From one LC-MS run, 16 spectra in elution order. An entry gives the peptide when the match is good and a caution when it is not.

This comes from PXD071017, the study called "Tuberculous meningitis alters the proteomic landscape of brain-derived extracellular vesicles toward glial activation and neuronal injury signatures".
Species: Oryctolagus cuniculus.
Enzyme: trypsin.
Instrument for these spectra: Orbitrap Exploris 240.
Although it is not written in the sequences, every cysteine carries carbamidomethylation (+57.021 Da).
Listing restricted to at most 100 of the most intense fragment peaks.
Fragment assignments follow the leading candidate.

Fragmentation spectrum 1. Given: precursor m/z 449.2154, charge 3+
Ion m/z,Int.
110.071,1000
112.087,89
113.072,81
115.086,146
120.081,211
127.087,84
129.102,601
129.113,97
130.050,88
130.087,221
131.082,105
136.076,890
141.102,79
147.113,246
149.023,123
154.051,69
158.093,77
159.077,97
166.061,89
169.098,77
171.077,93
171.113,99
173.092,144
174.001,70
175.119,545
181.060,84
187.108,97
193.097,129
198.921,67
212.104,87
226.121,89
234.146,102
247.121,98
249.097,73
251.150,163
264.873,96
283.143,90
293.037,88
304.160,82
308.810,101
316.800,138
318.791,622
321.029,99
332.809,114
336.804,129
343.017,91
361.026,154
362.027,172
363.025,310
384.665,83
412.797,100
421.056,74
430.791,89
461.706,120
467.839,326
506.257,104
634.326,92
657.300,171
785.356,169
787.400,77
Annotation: no assignments
Call: not identified
Precursor neutral mass: 1344.624 Da

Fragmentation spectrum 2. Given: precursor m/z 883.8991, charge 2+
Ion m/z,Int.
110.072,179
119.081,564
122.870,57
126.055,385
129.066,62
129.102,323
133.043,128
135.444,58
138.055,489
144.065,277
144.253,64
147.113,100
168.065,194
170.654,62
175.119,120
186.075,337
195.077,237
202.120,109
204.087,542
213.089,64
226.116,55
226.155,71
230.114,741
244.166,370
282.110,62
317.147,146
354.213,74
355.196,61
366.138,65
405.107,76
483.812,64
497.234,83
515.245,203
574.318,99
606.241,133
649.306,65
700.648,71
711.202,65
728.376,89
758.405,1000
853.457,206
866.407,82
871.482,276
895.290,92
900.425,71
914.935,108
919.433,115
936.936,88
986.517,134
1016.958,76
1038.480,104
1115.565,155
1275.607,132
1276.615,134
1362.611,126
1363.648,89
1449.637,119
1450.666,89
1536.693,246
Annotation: no assignments
Call: unidentified
Precursor neutral mass: 1765.784 Da

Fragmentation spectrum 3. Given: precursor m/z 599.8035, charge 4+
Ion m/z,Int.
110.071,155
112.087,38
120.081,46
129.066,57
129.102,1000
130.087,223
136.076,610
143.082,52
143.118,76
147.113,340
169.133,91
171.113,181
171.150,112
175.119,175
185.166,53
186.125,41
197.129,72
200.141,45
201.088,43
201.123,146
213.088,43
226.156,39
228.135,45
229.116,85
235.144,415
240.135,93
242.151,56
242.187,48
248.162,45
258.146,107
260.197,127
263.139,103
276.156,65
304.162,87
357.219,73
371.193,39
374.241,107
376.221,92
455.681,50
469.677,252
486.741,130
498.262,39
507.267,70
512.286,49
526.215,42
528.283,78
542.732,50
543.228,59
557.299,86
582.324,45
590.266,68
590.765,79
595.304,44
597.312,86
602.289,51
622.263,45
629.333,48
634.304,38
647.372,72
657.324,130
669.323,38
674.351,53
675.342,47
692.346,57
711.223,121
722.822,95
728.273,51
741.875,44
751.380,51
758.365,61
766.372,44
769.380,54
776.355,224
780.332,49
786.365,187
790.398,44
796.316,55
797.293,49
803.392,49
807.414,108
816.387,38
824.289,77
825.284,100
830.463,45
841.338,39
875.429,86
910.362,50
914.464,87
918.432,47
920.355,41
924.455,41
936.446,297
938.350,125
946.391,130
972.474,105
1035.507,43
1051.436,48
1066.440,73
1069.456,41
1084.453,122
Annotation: no assignments
Call: unassigned
Precursor neutral mass: 2395.185 Da

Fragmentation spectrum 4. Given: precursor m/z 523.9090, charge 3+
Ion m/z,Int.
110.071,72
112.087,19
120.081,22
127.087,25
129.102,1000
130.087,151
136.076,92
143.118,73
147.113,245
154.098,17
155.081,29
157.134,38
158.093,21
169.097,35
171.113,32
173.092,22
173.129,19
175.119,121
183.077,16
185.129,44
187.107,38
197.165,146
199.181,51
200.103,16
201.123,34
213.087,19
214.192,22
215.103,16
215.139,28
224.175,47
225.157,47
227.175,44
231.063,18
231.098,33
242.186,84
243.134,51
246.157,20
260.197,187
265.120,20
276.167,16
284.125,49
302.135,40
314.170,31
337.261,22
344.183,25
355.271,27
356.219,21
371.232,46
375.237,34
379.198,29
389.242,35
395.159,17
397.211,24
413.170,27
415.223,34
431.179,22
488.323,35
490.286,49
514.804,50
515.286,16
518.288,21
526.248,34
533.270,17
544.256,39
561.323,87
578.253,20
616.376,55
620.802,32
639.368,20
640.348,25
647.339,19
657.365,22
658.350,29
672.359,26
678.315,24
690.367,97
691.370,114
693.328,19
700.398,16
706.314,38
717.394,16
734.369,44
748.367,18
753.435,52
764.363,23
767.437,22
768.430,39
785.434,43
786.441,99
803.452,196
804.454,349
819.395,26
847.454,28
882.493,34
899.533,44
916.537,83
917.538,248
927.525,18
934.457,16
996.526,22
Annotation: no assignments
Call: no confident match
Precursor neutral mass: 1568.705 Da
Part of the spectrum fits: KLLEATELK [z=2] - 147.113 y1 | 242.186 b2 | 260.197 y2 | 355.271 b3 | 389.242 y3 | 490.286 y4 | 561.323 y5 | 690.367 y6 | 803.452 y7 | 916.537 y8

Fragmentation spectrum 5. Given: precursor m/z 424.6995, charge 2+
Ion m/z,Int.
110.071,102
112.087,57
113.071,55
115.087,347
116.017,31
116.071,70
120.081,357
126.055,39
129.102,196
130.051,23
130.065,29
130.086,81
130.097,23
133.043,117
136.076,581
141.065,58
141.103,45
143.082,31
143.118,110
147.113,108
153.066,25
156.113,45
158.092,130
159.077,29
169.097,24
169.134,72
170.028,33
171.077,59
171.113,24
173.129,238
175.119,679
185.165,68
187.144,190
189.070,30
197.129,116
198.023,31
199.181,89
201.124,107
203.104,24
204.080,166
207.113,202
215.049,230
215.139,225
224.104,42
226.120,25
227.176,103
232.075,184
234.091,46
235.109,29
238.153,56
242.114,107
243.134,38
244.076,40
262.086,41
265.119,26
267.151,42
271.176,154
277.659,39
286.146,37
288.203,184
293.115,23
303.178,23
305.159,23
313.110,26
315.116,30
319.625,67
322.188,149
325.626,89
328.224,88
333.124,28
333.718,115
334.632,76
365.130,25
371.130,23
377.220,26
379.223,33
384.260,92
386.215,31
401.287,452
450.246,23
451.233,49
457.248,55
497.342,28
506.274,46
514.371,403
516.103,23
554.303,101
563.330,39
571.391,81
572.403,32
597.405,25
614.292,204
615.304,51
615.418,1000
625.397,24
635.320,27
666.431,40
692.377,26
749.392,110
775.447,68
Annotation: no assignments
Call: not identified
Precursor neutral mass: 847.384 Da
Part of the spectrum fits: ACTILLR [z=2] - 175.119 y1 | 232.075 b2 | 288.203 y2 | 333.124 b3 | 401.287 y3 | 514.371 y4 | 615.418 y5 | 775.447 y6

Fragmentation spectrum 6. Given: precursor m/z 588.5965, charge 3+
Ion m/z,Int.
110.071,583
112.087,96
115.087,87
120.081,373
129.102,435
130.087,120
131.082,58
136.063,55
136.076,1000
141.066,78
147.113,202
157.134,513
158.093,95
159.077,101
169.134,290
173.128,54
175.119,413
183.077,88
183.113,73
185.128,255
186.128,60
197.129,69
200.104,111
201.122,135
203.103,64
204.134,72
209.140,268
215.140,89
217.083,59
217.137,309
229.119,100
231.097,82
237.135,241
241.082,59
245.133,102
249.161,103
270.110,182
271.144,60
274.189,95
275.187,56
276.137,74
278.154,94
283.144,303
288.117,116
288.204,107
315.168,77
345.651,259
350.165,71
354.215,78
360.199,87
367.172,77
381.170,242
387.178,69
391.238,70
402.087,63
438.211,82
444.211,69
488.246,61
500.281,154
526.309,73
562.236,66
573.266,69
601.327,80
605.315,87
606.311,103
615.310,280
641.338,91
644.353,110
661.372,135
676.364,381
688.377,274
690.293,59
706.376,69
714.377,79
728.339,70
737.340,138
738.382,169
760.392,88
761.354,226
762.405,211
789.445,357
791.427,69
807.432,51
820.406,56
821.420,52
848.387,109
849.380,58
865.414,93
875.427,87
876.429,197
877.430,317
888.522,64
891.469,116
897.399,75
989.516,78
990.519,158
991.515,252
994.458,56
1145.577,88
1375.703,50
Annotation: 175.119 y1 | 283.144 y4 2+ | 728.339 y5 | 158.093 y1-NH3 | 112.087 imm R-NH3 | 120.081 imm F | 136.076 imm Y
Call: KSGYQDMPEYENFR
Est. probability: 25%
Also possible: n/a
Precursor neutral mass: 1762.768 Da

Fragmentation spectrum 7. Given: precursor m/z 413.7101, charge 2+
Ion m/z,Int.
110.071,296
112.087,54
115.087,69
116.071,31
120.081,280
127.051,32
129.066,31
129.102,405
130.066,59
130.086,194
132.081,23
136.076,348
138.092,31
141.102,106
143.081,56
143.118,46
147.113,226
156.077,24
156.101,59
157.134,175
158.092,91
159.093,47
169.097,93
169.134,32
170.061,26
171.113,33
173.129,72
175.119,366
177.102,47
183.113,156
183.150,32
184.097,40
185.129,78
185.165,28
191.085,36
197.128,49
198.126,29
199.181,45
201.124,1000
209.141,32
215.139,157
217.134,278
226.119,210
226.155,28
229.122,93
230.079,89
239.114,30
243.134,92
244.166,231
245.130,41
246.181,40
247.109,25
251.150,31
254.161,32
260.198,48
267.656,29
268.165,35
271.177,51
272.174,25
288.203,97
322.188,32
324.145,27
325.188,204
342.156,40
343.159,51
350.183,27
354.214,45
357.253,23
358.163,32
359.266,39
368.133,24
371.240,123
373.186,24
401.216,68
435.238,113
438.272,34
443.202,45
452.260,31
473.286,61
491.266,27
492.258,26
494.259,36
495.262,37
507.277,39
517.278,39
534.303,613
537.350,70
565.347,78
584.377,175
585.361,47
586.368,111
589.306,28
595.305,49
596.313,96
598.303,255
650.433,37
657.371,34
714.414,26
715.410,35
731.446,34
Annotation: no assignments
Call: no confident match
Precursor neutral mass: 825.406 Da

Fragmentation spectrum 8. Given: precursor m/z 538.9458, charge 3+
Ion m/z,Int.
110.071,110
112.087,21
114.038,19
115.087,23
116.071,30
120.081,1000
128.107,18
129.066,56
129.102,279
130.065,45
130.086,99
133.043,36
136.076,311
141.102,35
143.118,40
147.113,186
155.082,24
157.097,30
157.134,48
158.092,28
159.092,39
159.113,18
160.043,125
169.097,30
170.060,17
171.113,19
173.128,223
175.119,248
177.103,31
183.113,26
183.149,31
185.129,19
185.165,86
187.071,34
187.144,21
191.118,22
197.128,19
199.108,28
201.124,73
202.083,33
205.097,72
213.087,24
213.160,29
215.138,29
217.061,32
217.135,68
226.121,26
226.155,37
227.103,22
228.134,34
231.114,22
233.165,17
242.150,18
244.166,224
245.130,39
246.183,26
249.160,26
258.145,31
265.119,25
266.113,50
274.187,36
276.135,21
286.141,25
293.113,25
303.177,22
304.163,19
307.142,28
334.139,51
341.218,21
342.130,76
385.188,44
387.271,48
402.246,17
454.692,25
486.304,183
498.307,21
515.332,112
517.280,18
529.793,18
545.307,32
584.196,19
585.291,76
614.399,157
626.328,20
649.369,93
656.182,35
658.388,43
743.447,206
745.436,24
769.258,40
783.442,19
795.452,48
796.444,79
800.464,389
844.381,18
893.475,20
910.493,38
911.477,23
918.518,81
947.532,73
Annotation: no assignments
Call: unidentified
Precursor neutral mass: 1613.816 Da
Part of the spectrum fits: GAFGEVQLVR [z=2] - 129.066 b2 | 175.119 y1 | 274.187 y2 | 276.135 b3 | 387.271 y3 | 515.332 y4 | 614.399 y5 | 800.464 y7 | 947.532 y8

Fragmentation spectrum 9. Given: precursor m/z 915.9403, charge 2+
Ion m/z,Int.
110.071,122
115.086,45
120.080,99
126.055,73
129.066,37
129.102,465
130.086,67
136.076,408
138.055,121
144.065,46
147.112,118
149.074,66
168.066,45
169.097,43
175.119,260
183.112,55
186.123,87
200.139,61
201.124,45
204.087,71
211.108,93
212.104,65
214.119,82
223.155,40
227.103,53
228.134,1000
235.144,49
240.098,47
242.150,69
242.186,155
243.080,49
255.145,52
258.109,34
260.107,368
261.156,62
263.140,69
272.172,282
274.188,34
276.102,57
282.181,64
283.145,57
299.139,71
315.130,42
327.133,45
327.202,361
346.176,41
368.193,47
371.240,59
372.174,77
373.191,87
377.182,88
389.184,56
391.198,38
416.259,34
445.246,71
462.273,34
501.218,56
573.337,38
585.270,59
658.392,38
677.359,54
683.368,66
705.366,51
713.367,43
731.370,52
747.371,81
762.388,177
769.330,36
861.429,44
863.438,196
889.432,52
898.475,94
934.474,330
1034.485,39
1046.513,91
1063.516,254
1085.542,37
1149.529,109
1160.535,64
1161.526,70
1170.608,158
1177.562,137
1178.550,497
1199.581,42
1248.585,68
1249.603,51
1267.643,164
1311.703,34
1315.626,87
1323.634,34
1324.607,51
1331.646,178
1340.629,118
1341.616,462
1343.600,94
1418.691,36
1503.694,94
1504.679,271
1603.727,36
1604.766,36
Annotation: no assignments
Call: no reliable match
Precursor neutral mass: 1829.866 Da
Part of the spectrum fits: INVYYNEATGGNYVPR [z=2] - 175.119 y1 | 228.134 b2 | 272.172 y2 | 327.202 b3 | 371.240 y3 | 705.366 y6 | 762.388 y7 | 863.438 y8 | 934.474 y9 | 1063.516 y10 | 1177.562 y11 | 1340.629 y12 | 1503.694 y13

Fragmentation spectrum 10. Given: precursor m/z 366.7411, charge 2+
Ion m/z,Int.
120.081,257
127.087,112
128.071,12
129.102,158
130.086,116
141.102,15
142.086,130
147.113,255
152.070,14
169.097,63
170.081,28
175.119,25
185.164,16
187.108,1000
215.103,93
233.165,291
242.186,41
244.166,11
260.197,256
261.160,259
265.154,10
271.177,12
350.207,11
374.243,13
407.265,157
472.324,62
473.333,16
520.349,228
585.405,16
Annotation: no assignments
Call: unidentified
Precursor neutral mass: 731.468 Da

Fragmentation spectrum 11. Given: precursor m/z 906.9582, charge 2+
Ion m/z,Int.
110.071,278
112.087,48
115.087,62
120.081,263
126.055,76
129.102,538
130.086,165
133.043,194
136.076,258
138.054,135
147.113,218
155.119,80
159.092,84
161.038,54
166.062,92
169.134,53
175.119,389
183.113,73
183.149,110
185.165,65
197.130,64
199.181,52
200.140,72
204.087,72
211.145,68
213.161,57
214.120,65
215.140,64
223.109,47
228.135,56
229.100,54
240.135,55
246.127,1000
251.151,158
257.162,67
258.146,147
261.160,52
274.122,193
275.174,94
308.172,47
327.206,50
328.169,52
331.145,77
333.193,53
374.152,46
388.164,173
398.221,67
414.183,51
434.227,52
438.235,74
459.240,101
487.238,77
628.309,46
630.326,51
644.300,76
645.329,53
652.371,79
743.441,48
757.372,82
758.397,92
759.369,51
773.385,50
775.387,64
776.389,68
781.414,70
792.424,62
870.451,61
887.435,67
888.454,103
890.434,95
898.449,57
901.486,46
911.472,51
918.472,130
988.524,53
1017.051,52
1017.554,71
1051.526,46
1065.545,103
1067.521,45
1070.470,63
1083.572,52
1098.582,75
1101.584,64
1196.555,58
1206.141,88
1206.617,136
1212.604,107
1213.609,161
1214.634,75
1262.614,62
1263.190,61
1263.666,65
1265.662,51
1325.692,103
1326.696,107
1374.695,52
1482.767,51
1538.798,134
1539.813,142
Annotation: no assignments
Call: no reliable match
Precursor neutral mass: 1811.902 Da
Part of the spectrum fits: CIGGVIFFHETLYQK [z=2] - 147.113 y1 | 274.122 b2 | 275.174 y2 | 331.145 b3 | 388.164 b4 | 438.235 y3 | 652.371 y5 | 781.414 y6 | 918.472 y7 | 1212.604 y9 | 1325.692 y10 | 1374.695 b12 | 1538.798 y13

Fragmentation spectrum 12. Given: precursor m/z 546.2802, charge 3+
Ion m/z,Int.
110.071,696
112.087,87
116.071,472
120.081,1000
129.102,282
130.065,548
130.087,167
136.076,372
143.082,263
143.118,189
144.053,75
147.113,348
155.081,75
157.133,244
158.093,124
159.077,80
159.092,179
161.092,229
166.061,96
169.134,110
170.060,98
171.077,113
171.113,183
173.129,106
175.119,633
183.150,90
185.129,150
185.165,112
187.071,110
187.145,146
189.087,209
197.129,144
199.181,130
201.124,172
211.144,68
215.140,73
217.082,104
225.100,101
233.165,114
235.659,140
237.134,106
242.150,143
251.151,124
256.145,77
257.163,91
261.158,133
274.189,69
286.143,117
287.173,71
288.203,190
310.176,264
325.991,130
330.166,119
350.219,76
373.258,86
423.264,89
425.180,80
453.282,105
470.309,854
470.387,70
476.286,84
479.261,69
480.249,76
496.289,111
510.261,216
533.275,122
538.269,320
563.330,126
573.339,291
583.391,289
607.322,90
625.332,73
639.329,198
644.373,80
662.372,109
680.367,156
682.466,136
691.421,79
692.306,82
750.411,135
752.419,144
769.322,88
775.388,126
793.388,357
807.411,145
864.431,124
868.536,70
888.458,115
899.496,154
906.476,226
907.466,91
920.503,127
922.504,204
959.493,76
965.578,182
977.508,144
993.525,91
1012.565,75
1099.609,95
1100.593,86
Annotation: no assignments
Call: no reliable match
Precursor neutral mass: 1635.819 Da

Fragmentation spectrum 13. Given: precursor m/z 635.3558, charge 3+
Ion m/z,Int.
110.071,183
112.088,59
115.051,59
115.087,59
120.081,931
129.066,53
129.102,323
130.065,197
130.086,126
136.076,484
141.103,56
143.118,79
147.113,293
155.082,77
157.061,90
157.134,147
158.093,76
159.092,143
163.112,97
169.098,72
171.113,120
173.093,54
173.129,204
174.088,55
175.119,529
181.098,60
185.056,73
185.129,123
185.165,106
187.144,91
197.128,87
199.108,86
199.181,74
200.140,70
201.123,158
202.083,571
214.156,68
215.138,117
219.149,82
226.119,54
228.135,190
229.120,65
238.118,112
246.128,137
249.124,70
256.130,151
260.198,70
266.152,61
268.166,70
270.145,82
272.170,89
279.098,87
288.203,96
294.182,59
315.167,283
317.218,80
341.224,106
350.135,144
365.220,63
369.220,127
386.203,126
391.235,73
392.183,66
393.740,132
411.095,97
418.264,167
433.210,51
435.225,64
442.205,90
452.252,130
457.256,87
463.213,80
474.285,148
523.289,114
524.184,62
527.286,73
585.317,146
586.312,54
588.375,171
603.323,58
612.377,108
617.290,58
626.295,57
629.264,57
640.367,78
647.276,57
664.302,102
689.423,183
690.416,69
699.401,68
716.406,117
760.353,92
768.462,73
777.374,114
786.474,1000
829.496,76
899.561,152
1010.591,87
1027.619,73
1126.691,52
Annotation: no assignments
Call: unassigned
Precursor neutral mass: 1903.046 Da

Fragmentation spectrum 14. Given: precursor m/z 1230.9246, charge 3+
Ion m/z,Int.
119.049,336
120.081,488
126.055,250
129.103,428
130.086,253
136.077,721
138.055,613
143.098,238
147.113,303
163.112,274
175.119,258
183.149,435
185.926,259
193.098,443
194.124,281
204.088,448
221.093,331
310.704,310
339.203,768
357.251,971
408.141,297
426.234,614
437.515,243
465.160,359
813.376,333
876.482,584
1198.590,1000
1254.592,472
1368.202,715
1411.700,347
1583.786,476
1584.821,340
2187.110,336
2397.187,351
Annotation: no assignments
Call: unassigned
Precursor neutral mass: 3689.752 Da

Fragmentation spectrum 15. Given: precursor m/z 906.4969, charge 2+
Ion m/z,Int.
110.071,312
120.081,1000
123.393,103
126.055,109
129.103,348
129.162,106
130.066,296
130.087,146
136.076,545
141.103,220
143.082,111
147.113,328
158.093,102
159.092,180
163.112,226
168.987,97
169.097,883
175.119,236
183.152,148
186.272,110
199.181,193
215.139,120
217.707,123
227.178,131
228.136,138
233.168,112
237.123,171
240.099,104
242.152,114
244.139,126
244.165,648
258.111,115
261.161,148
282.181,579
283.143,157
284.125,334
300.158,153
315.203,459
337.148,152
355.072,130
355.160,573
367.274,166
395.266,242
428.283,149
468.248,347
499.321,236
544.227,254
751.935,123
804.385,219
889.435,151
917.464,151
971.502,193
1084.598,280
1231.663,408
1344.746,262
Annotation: no assignments
Call: no reliable match
Precursor neutral mass: 1810.979 Da

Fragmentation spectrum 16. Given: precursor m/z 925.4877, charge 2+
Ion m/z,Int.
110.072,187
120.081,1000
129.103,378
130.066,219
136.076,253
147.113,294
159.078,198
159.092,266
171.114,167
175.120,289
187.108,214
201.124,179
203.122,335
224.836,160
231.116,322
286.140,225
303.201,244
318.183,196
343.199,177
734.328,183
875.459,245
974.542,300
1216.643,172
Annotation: no assignments
Call: no confident match
Precursor neutral mass: 1848.961 Da